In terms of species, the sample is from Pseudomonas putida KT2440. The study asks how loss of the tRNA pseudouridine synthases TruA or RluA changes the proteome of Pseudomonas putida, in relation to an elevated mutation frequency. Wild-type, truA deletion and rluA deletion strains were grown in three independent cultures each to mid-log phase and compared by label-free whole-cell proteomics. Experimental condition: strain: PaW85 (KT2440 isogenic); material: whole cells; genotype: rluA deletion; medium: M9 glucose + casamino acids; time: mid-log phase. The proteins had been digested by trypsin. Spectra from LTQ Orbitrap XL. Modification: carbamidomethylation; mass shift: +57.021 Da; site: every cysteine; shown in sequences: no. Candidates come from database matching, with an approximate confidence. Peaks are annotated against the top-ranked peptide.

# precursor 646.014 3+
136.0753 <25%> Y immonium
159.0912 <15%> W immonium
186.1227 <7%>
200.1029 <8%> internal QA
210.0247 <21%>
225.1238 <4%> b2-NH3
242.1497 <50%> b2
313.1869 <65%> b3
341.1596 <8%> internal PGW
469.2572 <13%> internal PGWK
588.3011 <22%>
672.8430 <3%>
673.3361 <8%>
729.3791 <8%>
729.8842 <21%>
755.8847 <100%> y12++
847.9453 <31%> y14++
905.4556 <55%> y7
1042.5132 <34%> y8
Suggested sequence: IQALPGWKHPYELMPR
Posterior probability: 0.65
Lower-ranked matches: LQALPGWKHPYELMPR, probability 0.25
These differ only by I and L, which have the same mass.